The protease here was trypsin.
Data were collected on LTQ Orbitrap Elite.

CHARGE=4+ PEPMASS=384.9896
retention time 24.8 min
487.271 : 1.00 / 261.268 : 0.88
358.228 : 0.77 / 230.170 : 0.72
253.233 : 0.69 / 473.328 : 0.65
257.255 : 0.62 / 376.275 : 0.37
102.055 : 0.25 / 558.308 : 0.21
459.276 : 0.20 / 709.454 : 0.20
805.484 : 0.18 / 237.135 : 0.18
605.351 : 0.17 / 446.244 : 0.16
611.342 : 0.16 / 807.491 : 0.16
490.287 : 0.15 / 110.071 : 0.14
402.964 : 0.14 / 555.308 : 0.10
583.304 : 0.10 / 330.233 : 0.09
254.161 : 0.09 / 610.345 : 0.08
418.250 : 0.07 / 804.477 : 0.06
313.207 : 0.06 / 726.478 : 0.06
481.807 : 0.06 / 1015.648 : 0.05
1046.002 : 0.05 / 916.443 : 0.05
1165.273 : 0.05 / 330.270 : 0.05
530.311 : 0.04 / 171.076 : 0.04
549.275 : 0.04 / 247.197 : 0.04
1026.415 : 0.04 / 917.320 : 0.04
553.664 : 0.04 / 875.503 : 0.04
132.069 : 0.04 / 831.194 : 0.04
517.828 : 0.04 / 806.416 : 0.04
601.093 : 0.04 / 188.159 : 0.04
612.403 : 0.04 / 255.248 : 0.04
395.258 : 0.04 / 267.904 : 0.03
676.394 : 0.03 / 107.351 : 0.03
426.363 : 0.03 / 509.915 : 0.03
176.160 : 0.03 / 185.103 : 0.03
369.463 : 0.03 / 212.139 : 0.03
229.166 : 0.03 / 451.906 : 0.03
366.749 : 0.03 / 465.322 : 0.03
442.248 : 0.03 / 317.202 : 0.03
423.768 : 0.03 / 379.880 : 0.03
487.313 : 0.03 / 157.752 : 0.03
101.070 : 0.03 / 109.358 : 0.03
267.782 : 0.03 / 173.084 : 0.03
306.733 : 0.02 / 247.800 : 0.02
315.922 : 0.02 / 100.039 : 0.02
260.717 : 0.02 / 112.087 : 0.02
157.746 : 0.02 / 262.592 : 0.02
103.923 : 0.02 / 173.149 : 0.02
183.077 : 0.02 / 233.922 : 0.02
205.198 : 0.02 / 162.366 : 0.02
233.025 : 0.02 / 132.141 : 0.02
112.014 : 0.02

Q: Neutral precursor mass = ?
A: M = (m/z − 1.00728) × 4 = 1535.929 Da.

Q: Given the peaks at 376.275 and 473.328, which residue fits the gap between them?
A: A difference of 97.053 is observed; it matches proline (P), residue mass 97.053.

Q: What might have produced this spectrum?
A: [TMT6plex]-QEAPRPRPK[TMT6plex]
Assignment confidence: high

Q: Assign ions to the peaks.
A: 376.275 -> y(1), 473.328 -> y(2), 726.478 -> y(4), 358.228 -> b(1), 487.271 -> b(2), 558.308 -> b(3), 612.403 -> y(3)-NH3, 709.454 -> y(4)-NH3, 481.807 -> y(6)-NH3 2+, 446.244 -> b(6)-NH3 2+, 330.233 -> a(1), 459.276 -> a(2), 530.311 -> a(3), 101.070 -> Q immonium, 102.055 -> E immonium, 112.087 -> R-NH3 immonium, 230.170 -> whole tag

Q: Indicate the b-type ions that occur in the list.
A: b1, b2 and b3.

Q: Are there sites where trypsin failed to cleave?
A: No missed cleavages.

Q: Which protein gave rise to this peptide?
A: Small subunit ribosomal protein S10e (MGAL_10B009147, A0A8B6F519), residues 118 to 126; it is shared, with other genes numbering 1.